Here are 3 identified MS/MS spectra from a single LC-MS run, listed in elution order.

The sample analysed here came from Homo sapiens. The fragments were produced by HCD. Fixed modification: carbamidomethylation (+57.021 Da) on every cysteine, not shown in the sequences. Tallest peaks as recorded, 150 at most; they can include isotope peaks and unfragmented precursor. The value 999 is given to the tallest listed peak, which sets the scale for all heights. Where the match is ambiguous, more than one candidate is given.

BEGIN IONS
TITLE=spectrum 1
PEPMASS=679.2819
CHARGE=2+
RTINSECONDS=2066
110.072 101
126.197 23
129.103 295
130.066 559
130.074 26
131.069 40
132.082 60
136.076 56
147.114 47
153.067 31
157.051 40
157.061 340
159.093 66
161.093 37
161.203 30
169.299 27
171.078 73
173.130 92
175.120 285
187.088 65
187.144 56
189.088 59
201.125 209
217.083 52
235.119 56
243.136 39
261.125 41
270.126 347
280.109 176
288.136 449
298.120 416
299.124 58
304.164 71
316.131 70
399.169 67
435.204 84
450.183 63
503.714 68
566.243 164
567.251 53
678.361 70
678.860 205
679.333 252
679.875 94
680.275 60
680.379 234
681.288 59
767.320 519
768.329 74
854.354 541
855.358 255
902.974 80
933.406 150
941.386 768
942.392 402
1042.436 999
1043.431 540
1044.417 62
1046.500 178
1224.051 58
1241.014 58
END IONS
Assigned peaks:
175.120 → y1+
304.164 → y2+
435.204 → y3+
566.243 → y4+
767.320 → y6+
854.354 → y7+
941.386 → y8+
1042.436 → y9+
316.131 → b2+
298.120 → b2-H2O+
399.169 → b3-H2O+
288.136 → a2+
161.093 → internal-TS-CO
171.078 → internal-TS-H2O
189.088 → internal-TS
159.093 → imm W
299.124 → b2-H2O+ isotope
567.251 → y4+ isotope
768.329 → y6+ isotope
855.358 → y7+ isotope
942.392 → y8+ isotope
1043.431 → y9+ isotope
Matches:
  EWTSSSNMMER [99%]
Precursor error: +4.0 ppm | Observed mass: 1356.549 Da | Order not shown by the fragments: E1-W2, S6-N7

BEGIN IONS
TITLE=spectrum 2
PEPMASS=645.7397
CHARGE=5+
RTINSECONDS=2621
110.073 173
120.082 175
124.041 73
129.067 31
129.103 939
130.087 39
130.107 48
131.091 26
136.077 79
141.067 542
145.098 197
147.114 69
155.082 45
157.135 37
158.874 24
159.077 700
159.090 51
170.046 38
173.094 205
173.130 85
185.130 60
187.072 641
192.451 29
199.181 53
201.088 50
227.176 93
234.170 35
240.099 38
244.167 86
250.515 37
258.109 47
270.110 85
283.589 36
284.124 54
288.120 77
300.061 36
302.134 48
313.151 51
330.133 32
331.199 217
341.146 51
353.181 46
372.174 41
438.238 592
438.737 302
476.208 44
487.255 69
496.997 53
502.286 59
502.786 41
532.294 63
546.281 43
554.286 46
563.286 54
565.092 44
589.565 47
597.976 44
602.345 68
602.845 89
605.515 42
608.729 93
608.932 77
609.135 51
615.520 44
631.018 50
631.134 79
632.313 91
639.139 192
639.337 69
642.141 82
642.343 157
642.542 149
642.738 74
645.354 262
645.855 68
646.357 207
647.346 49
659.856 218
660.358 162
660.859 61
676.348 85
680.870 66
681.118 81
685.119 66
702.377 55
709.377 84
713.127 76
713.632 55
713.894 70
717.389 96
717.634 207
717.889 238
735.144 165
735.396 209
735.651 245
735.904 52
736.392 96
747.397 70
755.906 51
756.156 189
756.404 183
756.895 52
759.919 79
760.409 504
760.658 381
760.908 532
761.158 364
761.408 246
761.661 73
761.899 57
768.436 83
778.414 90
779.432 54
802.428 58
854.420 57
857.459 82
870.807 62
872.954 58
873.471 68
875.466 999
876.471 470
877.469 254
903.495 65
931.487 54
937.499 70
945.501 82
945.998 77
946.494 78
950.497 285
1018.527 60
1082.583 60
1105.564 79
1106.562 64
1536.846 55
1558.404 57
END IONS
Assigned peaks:
147.114 → y1+
244.167 → y2+
331.199 → y3+
778.414 → y7+
875.466 → y8+
438.238 → y8++
502.286 → y9++
602.345 → y11++
659.856 → y12++
759.919 → y14++
945.501 → y17++
676.348 → y18+++
187.072 → b2+
288.120 → b3+
129.103 → y1-H2O+
130.087 → y1-NH3+
760.409 → y7-H2O+
857.459 → y8-H2O+
270.110 → b3-H2O+
341.146 → b4-H2O+
159.077 → a2+
642.141 → parent-H2O^5
642.343 → parent-NH3^5
110.073 → imm H
120.082 → imm F
130.107 → y1-H2O+ isotope
438.737 → y8++ isotope
502.786 → y9++ isotope
602.845 → y11++ isotope
642.542 → parent-NH3^5 isotope
642.738 → parent-NH3^5 2nd isotope
660.358 → y12++ isotope
660.859 → y12++ 2nd isotope
876.471 → y8+ isotope
877.469 → y8+ 2nd isotope
945.998 → y17++ isotope
946.494 → y17++ 2nd isotope
Matches:
  GETAEQLEKVLHFSHTVDSLKPGFKDSPK [99%]
Precursor error: +3.3 ppm | Observed mass: 3223.662 Da | Order not shown by the fragments: G1-E2, A4-L11, F13-H15, T16-V17, S19-L20, G23-D26

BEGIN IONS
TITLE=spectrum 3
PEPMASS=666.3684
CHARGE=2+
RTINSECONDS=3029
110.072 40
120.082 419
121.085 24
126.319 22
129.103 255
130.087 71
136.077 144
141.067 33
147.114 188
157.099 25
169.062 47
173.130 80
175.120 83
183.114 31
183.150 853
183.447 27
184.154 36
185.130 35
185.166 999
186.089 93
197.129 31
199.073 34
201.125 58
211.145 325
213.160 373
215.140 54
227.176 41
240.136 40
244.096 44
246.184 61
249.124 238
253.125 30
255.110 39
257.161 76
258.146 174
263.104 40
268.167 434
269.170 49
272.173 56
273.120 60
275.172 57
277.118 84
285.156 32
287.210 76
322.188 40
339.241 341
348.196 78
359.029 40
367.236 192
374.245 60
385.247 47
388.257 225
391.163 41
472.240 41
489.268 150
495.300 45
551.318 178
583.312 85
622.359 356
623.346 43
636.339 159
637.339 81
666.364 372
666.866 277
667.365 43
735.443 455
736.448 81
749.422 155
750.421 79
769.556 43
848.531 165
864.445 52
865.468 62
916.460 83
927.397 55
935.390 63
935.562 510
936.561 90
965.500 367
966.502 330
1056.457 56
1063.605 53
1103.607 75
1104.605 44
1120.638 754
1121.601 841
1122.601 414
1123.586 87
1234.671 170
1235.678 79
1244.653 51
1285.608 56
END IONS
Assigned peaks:
147.114 → y1+
246.184 → y2+
374.245 → y3+
489.268 → y4+
636.339 → y5+
749.422 → y6+
864.445 → y7+
965.500 → y8+
1121.601 → y10+
1234.671 → y11+
211.145 → b2+
268.167 → b3+
367.236 → b4+
583.312 → b6+
129.103 → y1-H2O+
130.087 → y1-NH3+
472.240 → y4-NH3+
183.150 → a2+
339.241 → a4+
666.364 → parent++
240.136 → internal-GVT-H2O
258.146 → internal-GVT
391.163 → internal-FN(+0.98)Q
120.082 → imm F
121.085 → imm F isotope
184.154 → a2+ isotope
269.170 → b3+ isotope
637.339 → y5+ isotope
666.866 → parent++ isotope
667.365 → parent++ 2nd isotope
750.421 → y6+ isotope
966.502 → y8+ isotope
1122.601 → y10+ isotope
1235.678 → y11+ isotope
Matches:
  PLGVTDLFN(+0.98)QVK [90%]
  PLGVTDLFNQ(+0.98)VK [10%]
Precursor error: +6.7 ppm | Observed mass: 1330.722 Da | Order not shown by the fragments: none